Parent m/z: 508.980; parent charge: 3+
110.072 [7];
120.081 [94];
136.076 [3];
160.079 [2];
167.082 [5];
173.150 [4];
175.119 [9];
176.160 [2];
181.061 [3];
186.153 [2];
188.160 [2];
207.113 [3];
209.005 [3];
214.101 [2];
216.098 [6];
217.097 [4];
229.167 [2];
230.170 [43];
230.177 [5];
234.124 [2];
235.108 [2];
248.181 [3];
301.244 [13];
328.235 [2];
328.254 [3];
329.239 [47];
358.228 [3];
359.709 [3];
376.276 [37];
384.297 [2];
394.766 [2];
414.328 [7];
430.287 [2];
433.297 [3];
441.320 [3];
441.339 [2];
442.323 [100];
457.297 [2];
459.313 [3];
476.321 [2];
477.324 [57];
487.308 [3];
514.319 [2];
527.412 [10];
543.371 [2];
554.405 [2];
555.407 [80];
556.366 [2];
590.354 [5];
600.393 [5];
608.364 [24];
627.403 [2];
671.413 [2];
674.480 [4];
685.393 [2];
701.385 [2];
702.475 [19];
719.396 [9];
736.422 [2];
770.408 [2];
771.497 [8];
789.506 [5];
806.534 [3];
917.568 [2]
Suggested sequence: [+229.1629]-VLIFSQMTK[+229.1629], confident, 99%
Mods: a TMT 6/10/11-plex tag on the N-terminus and a TMT 6/10/11-plex tag on K9
Elemental formula: C65[13C]8H123N13[15N]2O17S
Calculated mass: 1523.9151 Da
Intensity explained: 84%
Backbone bonds with an ion: 8 of 8
Annotation:
m/z 120.081: immonium F
m/z 207.113: internal FS-CO
m/z 216.098: internal SQ
m/z 217.097: internal FS-H2O
m/z 230.170: cleaved tag
m/z 235.108: internal FS
m/z 301.244: a1
m/z 329.239: b1
m/z 359.709: y4-H2O 2+
m/z 376.276: y1
m/z 414.328: a2
m/z 442.323: b2
m/z 459.313: y2-H2O
m/z 477.324: y2
m/z 527.412: a3
m/z 555.407: b3
m/z 590.354: y3-H2O
m/z 608.364: y3
m/z 674.480: a4
m/z 702.475: b4
m/z 719.396: y4-NH3
m/z 736.422: y4
m/z 771.497: b5-H2O
m/z 789.506: b5
m/z 917.568: b6

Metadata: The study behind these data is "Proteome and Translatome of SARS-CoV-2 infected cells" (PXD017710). Sample origin: Homo sapiens. Experimental condition: run type: fraction series; material: cells; fraction: 8. Proteins were proteolysed with trypsin. Instrument used: Q Exactive HF. Fragmentation used: HCD.